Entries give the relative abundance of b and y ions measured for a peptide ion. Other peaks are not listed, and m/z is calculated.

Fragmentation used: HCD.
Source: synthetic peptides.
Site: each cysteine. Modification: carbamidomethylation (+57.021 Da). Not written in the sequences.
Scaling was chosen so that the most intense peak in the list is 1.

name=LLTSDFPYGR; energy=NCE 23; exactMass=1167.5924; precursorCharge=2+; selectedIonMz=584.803
#m/z,Int.,label
175.119,0.01,y1
227.175,0.40,b2
232.140,0.05,y2
328.223,0.09,b3
395.204,0.01,y3
415.255,0.01,b4
421.196,0.01,y7 2+
471.719,0.19,y8 2+
492.257,0.23,y4
528.261,0.06,y9 2+
530.282,0.06,b5
639.325,0.20,y5
677.350,0.04,b6
754.352,0.16,y6
841.384,0.27,y7
937.467,0.01,b8
942.432,1.00,y8
1055.516,0.05,y9
END

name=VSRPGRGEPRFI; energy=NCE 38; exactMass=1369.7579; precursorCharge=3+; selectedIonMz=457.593
#m/z,Int.,label
132.102,0.05,y1
172.108,0.01,b3 2+
187.108,0.03,b2
266.666,0.01,y4 2+
279.170,0.04,y2
327.196,0.07,b6 2+
343.209,0.07,b3
355.706,0.03,b7 2+
420.228,1.00,b8 2+
435.271,0.01,y3
437.748,0.01,y7 2+
466.259,0.01,y8 2+
468.754,0.04,b9 2+
514.785,0.17,y9 2+
532.324,0.33,y4
546.805,0.01,b10 2+
636.352,0.03,y11 2+
661.367,0.01,y5
718.388,0.05,y6
936.501,0.01,b9
END

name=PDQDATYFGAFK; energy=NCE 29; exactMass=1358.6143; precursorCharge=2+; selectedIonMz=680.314
#m/z,Int.,label
147.113,0.45,y1
213.087,1.00,b2
294.181,0.47,y2
341.146,0.59,b3
365.218,0.14,y3
366.689,0.03,y6 2+
422.240,0.50,y4
456.173,0.63,b4
527.210,0.23,b5
569.308,0.52,y5
574.275,0.06,y10 2+
628.257,0.12,b6
732.372,0.55,y6
791.321,0.07,b7
833.419,0.77,y7
904.456,0.64,y8
1019.483,0.75,y9
1147.542,0.54,y10
1262.569,0.81,y11
END

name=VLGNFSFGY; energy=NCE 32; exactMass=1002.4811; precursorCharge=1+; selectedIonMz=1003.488
#m/z,Int.,label
182.081,0.20,y1
213.160,1.00,b2
239.103,0.42,y2
270.181,0.38,b3
384.224,0.66,b4
386.171,0.42,y3
531.293,0.60,b5
618.325,0.13,b6
620.271,0.10,y5
734.314,0.02,y6
765.393,0.05,b7
822.414,0.03,b8
904.420,0.02,y8
END

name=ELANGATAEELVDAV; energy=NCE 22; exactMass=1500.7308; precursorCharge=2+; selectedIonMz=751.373
#m/z,Int.,label
118.086,0.20,y1
189.123,0.76,y2
304.150,0.77,y3
556.273,0.35,b6
728.357,0.47,b8
857.400,0.44,b9
986.443,1.00,b10
1099.527,0.88,b11
1198.595,0.60,b12
1313.622,0.37,b13
END

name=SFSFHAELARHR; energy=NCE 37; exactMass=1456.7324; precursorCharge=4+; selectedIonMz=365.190
#m/z,Int.,label
156.593,0.02,y2 2+
175.119,1.00,y1
235.108,0.10,b2
270.162,0.03,y4 2+
312.178,0.28,y2
326.704,0.15,y5 2+
330.518,0.38,y8 3+
391.225,0.15,y6 2+
426.744,0.82,y7 2+
495.273,0.49,y8 2+
539.316,0.03,y4
568.807,0.03,y9 2+
612.323,0.04,y10 2+
652.400,0.04,y5
781.443,0.03,y6
852.480,0.05,y7
END

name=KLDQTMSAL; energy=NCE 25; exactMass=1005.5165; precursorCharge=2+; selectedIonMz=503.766
#m/z,Int.,label
132.102,0.78,y1
203.139,0.42,y2
242.186,0.03,b2
290.171,0.17,y3
293.663,0.01,b5 2+
357.213,0.03,b3
359.184,0.02,b6 2+
402.700,0.12,b7 2+
421.212,0.04,y4
438.218,0.05,b8 2+
485.272,0.07,b4
522.259,0.03,y5
586.320,0.12,b5
717.360,0.30,b6
804.392,0.50,b7
875.429,1.00,b8
END

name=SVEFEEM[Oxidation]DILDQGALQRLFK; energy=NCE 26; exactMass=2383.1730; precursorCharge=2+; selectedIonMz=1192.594
#m/z,Int.,label
294.181,0.12,y2
316.150,0.09,b3
563.366,0.08,y4
721.304,0.09,b6
804.509,0.08,y6
896.967,0.29,y15 2+
932.568,0.23,y8
961.488,0.10,y16 2+
983.366,0.32,b8
989.465,0.13,b17 2+
1035.022,0.30,y17 2+
1060.626,1.00,y9
1096.450,0.10,b9
1119.541,0.26,b19 2+
1175.653,0.26,y10
1288.737,0.14,y11
1324.561,0.37,b11
END

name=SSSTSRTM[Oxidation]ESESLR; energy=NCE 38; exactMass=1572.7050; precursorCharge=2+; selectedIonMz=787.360
#m/z,Int.,label
175.071,0.23,b2
175.119,1.00,y1
262.103,0.06,b3
288.203,0.12,y2
363.151,0.03,b4
375.235,0.67,y3
504.278,0.13,y4
591.310,0.49,y5
606.284,0.25,b6
606.288,0.25,y10 2+
707.332,0.06,b7
720.352,0.23,y6
867.388,0.04,y7
968.435,0.09,y8
983.410,0.04,b9
1199.484,0.07,b11
END

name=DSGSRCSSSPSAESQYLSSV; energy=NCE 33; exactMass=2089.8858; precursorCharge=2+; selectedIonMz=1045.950
#m/z,Int.,label
118.086,0.04,y1
203.066,0.02,b2
205.118,0.24,y2
292.150,0.10,y3
503.221,0.12,b5
511.204,0.03,b10 2+
554.720,0.08,b11 2+
568.298,0.04,y5
590.238,0.12,b12 2+
654.760,0.29,b13 2+
663.252,0.05,b6
698.276,0.11,b14 2+
750.284,0.12,b7
762.305,0.14,b15 2+
837.316,0.27,b8
843.837,0.27,b16 2+
924.348,1.00,b9
1108.432,0.18,b11
1167.553,0.04,y11
1179.469,0.26,b12
1308.512,0.24,b13
1395.544,0.10,b14
1523.603,0.09,b15
END

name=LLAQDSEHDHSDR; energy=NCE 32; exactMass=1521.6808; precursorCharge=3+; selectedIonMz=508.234
#m/z,Int.,label
175.119,0.14,y1
227.175,0.19,b2
257.622,0.01,y4 2+
290.146,0.02,y2
298.213,0.02,b3
315.136,0.04,y5 2+
377.178,0.07,y3
383.665,0.07,y6 2+
448.186,0.01,y7 2+
491.702,0.15,y8 2+
514.237,0.20,y4
549.216,0.20,y9 2+
613.245,0.12,y10 2+
629.264,0.11,y5
648.764,1.00,y11 2+
705.306,0.21,y12 2+
766.323,0.11,y6
895.365,0.03,y7
982.397,0.06,y8
1097.424,0.11,y9
1225.483,0.01,y10
END

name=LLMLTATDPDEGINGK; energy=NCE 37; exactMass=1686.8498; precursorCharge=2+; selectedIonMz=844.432
#m/z,Int.,label
147.113,0.25,y1
204.134,0.11,y2
227.175,1.00,b2
318.177,0.24,y3
358.216,0.15,b3
431.261,0.04,y4
488.283,0.19,y5
617.325,0.13,y6
829.405,0.58,y8
1045.480,0.04,y10
1116.517,0.04,y11
1217.564,0.17,y12
END

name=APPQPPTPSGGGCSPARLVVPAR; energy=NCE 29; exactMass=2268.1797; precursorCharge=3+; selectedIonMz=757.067
#m/z,Int.,label
169.097,0.15,b2
175.119,0.02,y1
266.150,0.03,b3
343.209,0.01,y3
394.208,0.22,b4
491.261,0.03,b5
613.345,0.01,y11 2+
689.362,0.02,b7
698.878,0.01,y14 2+
742.394,0.01,y15 2+
790.920,0.08,y16 2+
841.444,0.02,y17 2+
889.970,0.16,y18 2+
938.497,1.00,y19 2+
1002.526,0.04,y20 2+
1012.523,0.01,b21 2+
1051.052,0.51,y21 2+
1099.579,0.01,y22 2+
END

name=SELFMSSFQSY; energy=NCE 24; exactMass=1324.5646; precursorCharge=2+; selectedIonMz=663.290
#m/z,Int.,label
182.081,0.92,y1
217.082,0.42,b2
269.113,1.00,y2
330.166,0.60,b3
397.172,0.27,y3
477.234,0.42,b4
544.240,0.15,y4
608.275,0.36,b5
631.272,0.15,y5
695.307,0.20,b6
718.304,0.48,y6
782.339,0.07,b7
849.345,0.29,y7
996.413,0.17,y8
1057.466,0.19,b9
1109.497,0.06,y9
1144.498,0.12,b10
END